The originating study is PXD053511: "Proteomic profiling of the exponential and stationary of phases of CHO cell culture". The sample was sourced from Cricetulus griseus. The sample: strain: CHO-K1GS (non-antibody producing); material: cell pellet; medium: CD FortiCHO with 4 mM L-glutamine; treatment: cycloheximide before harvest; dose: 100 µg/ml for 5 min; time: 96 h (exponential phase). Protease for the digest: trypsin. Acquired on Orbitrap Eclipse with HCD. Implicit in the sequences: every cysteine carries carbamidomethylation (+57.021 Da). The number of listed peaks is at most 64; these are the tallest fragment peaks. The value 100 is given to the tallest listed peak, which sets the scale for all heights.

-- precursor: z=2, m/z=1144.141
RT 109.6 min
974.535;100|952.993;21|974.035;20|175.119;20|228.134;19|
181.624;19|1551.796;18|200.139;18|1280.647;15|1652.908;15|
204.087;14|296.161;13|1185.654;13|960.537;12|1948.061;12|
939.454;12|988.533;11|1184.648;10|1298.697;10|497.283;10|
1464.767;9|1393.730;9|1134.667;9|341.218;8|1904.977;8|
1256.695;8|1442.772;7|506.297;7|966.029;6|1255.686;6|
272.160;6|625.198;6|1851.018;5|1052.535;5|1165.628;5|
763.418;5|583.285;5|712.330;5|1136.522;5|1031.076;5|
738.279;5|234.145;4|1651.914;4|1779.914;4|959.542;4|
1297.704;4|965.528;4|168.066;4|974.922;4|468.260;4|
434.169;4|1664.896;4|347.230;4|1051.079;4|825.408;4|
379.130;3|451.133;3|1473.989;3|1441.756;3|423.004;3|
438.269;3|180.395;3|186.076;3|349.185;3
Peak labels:
y2	234.145
y3	347.230
y9	988.533
y11	1184.648
y12	1255.686
y13	1441.756
y15	1651.914
y18²⁺	974.035
b2	228.134
b3	341.218
b4	438.269
y18-NH3²⁺	965.528
a2	200.139
y18-NH3²⁺ M+1	966.029
y11 M+1	1185.654
y12 M+1	1256.695
Peptide call: NILPPTPIWAPVPNLSTELSK (0.99)
Modifications: none
Calculated mass: 2286.2624 Da
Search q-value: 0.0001
Residues the ladder does not order: N1-I2, P5-T6, P7-I8, P11-V12, P13-E18, S20-K21